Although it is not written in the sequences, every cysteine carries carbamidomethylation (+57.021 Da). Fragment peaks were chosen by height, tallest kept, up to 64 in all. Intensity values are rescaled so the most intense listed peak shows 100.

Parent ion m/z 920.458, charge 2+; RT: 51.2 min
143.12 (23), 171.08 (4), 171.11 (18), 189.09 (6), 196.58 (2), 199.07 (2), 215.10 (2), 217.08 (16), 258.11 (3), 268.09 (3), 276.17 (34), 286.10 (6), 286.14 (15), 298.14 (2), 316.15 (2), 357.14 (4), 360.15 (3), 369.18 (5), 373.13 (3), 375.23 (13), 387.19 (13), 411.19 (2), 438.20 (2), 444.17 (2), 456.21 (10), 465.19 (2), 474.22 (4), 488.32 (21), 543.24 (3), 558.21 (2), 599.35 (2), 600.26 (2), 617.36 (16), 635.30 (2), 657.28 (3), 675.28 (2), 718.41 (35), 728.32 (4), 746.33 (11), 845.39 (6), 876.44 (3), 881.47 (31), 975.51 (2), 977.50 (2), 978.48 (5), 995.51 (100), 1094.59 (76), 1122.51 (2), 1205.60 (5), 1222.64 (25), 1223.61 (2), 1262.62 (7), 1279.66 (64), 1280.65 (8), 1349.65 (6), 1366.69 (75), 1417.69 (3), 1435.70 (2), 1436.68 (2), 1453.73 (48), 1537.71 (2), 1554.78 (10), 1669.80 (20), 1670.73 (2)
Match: AVDTSSGQVNYTELVRT
Assignment confidence: 99%
Mods: none | Monoisotopic mass: 1838.9010 Da | Explained intensity: 89% | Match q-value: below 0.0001 | Observed mass: 1838.901 Da | Order not shown by the fragments: A1-V2, R16-T17
Identified fragments:
143.12 23 a2
171.08 4 int(TS-H2O)
171.11 18 b2
189.09 6 int(TS)
196.58 2 n/a
199.07 2 int(DT-H2O)
215.10 2 int(VD)
217.08 16 int(DT)
258.11 3 n/a
268.09 3 n/a
276.17 34 y2
286.10 6 n/a
286.14 15 b3
298.14 2 int(VDT-H2O)
316.15 2 int(VDT)
357.14 4 n/a
360.15 3 int(SSGQ)
369.18 5 b4-H2O
373.13 3 n/a
375.23 13 y3
387.19 13 b4
411.19 2 n/a
438.20 2 n/a
444.17 2 n/a
456.21 10 b5-H2O
465.19 2 n/a
474.22 4 b5
488.32 21 y4
543.24 3 b6-H2O
558.21 2 n/a
599.35 2 y5-H2O
600.26 2 b7-H2O
617.36 16 y5
635.30 2 n/a
657.28 3 n/a
675.28 2 n/a
718.41 35 y6
728.32 4 b8-H2O
746.33 11 b8
845.39 6 n/a
876.44 3 n/a
881.47 31 y7
975.51 2 n/a
977.50 2 y8-H2O
978.48 5 y8-NH3
995.51 100 y8
1094.59 76 y9
1122.51 2 b11
1205.60 5 n/a
1222.64 25 y10
1223.61 2 n/a
1262.62 7 n/a
1279.66 64 y11
1280.65 8 n/a
1349.65 6 n/a
1366.69 75 y12
1417.69 3 n/a
1435.70 2 n/a
1436.68 2 n/a
1453.73 48 y13
1537.71 2 n/a
1554.78 10 y14
1669.80 20 y15
1670.73 2 n/a

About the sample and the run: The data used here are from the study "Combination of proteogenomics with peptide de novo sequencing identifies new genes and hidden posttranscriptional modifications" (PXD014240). Derived from Sordaria macrospora. Conditions of this sample: strain: R19027 (wild type); genotype: wild type; genome: PRJNA391581; material: mycelium; time: 7 days; medium: BMM liquid medium; method: trypsin digestion, pH 8. Proteolytic enzyme: trypsin.